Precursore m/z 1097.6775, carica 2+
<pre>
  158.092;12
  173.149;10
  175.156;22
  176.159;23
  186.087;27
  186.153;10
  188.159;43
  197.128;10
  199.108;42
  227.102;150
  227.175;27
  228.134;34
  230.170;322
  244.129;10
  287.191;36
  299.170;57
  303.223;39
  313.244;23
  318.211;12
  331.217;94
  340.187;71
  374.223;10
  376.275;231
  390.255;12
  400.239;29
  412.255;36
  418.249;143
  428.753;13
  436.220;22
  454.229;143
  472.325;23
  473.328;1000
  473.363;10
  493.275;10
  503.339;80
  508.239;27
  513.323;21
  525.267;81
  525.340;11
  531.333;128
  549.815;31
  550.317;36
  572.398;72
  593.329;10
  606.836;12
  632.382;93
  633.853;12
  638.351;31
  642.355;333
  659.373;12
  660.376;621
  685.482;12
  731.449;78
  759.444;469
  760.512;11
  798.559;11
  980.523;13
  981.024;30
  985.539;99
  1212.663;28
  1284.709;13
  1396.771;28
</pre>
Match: [TMT6plex]-TSLEVPEINALLLVPK[TMT6plex] (prob. 99%)
Elemental formula: C96[13C]8H178N20[15N]2O28
Theoretical neutral mass: 2193.3390 Da
Error: +0.7 ppm
Explained intensity: 83%
Cleavages seen: 12 of 15
Source protein: THO complex subunit 6 homolog (Thoc6, Q5U4D9)
Position in protein: 122-137
Species: Mus musculus
Order not shown by the fragments: P6-E7, I8-N9, A10-L11
Peaks accounted for: 158.092 -> int NA-CO | 186.087 -> int NA | 197.128 -> int VP | 199.108 -> int PE-CO | 227.102 -> int PE | 227.175 -> int LL | 228.134 -> int IN | 230.170 -> whole tag | 299.170 -> int INA | 303.223 -> a1 | 331.217 -> b1 | 340.187 -> int PEI | 376.275 -> y1 | 390.255 -> a2 | 400.239 -> b2-H2O | 412.255 -> int INAL | 418.249 -> b2 | 454.229 -> int PEIN | 473.328 -> y2 | 503.339 -> a3 | 513.323 -> b3-H2O | 525.267 -> int PEINA | 531.333 -> b3 | 572.398 -> y3 | 632.382 -> a4 | 638.351 -> int PEINAL | 660.376 -> b4 | 685.482 -> y4 | 731.449 -> a5 | 759.444 -> b5 | 798.559 -> y5 | 985.539 -> b7 | 1212.663 -> b9

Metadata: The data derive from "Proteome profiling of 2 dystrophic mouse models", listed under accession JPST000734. The sample was prepared from Mus musculus. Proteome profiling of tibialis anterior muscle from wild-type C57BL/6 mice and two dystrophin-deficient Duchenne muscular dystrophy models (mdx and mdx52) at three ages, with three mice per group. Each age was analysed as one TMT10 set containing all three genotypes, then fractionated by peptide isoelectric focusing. Experimental condition: strain: C57BL/6 background; material: tibialis anterior muscle; health: mixed: healthy and Duchenne muscular dystrophy models; multiplexed genotypes: wild type, mdx, mdx52 (3 mice each); fraction: IEF fraction 50. The peptides come from proteins digested with trypsin. Fragmentation: HCD; instrument: Q Exactive.